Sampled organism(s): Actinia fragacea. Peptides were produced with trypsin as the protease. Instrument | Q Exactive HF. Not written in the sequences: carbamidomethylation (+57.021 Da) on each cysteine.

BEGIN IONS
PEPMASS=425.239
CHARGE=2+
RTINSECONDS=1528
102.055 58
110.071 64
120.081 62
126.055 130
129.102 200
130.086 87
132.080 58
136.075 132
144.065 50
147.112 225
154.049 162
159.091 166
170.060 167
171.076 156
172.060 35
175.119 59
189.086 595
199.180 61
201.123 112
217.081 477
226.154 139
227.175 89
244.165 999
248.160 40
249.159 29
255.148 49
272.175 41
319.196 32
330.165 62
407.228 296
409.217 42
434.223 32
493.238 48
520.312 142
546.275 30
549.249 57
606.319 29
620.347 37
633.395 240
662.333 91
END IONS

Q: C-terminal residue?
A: K, lysine.

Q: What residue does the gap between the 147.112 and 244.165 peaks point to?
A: Taking the difference yields 97.053, in agreement with proline (P), residue mass 97.053.

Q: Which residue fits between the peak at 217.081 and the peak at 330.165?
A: They sit 113.084 apart, and that matches leucine or isoleucine (L/I) (residue mass 113.084).

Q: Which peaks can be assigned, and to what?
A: 244.165: y2 | 189.086: a2 | 217.081: b2 | 407.228: y3 | 633.395: y5 | 147.112: y1 | 129.102: y1-H2O | 520.312: y4 | 226.154: y2-H2O | 136.075: imm(Y) | 227.175: internal-IL | 130.086: y1-NH3 | 330.165: b3 | 199.180: internal-IL-CO | 102.055: imm(E)

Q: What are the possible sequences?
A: SEILYPK
Est. probability: 0.99